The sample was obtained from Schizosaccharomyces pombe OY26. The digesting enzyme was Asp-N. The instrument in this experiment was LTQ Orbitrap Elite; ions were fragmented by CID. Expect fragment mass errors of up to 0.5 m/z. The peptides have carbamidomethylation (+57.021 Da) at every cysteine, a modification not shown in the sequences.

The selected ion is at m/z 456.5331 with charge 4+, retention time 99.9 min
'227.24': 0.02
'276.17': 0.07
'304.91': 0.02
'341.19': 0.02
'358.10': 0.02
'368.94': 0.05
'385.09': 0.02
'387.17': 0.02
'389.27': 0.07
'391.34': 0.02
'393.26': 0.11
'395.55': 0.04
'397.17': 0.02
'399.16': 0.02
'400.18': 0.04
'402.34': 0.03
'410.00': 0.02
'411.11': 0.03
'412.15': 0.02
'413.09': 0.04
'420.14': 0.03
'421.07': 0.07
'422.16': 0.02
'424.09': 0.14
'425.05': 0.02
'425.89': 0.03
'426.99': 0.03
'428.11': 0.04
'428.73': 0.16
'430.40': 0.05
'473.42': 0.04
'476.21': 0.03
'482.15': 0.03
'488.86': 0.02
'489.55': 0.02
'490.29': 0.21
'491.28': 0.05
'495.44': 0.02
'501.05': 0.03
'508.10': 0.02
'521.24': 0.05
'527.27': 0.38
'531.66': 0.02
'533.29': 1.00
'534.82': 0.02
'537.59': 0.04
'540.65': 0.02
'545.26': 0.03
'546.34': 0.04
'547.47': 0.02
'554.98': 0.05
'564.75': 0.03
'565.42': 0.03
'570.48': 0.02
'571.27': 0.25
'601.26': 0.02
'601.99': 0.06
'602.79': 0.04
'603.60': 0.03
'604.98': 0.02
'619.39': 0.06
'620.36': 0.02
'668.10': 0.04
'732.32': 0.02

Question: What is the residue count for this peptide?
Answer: The peptide has 15 residues.

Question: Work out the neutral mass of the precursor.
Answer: The calculation (m/z − 1.00728) × 4 returns 1822.103 Da.

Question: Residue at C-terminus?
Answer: That is arginine (R).

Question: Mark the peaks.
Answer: y2 at 276.17, y3 at 389.27, y4 at 490.29, y5 at 619.39, y13+++ at 533.29, y13-H2O+++ at 527.27, y4 iso1 at 491.28, y5 iso1 at 620.36

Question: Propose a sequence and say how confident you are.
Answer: [Acetyl]-ALPKRIIKEIETLTR
Confidence in the match: 0.99

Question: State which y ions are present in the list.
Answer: y2, y3, y4, y5 and y13.

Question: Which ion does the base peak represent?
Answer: m/z 533.29 = y13+++; the last 13 residues (PKRIIKEIETLTR), charge 3+.

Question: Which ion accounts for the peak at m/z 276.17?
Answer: The signal at m/z 276.17 is annotated y2: the last 2 residues (TR), charge 1+.